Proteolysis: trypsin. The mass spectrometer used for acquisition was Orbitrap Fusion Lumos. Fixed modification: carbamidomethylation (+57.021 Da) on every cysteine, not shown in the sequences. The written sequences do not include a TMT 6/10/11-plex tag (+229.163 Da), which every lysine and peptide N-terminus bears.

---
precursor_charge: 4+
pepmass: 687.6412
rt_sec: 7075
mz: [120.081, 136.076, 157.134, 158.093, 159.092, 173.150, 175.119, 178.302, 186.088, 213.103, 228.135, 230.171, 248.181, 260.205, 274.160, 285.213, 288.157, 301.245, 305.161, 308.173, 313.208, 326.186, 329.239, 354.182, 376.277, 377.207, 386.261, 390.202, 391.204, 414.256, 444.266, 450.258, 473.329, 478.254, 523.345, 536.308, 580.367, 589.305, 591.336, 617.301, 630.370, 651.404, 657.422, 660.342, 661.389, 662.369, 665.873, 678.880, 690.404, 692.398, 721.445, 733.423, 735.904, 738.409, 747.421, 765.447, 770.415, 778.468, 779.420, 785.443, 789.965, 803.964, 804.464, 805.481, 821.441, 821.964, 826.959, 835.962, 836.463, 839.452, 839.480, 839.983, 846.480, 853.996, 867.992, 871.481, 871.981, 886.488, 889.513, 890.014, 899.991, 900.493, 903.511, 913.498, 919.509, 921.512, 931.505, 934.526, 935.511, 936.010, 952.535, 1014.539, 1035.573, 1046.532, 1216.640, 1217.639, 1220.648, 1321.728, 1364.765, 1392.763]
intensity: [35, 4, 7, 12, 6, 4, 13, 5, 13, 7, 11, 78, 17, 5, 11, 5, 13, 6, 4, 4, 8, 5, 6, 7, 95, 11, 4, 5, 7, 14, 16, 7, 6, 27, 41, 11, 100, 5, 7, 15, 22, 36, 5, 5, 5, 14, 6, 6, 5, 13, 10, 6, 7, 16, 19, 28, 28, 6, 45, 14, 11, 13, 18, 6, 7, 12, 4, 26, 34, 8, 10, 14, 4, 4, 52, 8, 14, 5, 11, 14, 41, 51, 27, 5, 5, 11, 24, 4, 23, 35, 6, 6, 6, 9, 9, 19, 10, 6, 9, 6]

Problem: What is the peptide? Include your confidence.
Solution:
1) M[+15.9949]TPPLPARVDFSLAGALNAGFK - almost certain, 99%

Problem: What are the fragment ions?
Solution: 580.367 -> y3, 376.277 -> y1, 230.171 -> whole tag, 900.493 -> b15++ isotope, 779.420 -> b12++, 899.991 -> b15++, 523.345 -> y2, 651.404 -> y4, 936.010 -> b16++ isotope, 120.081 -> imm F, 836.463 -> b13++ isotope, 765.447 -> y5, 478.254 -> b2, 835.962 -> b13++, 935.511 -> b16++, 630.370 -> y11-H2O++, 414.256 -> b2-CH4SO, 662.369 -> b10++, 871.981 -> b14++ isotope, 785.443 -> b5, 377.207 -> b1, 721.445 -> b5-CH4SO, 871.481 -> b14++, 735.904 -> b11++, 450.258 -> a2, 826.959 -> b13-H2O++

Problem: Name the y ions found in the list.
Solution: y1, y2, y3, y4 and y5.

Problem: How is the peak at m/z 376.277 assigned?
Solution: m/z 376.277 = y1; the last residue (K), charge 1+.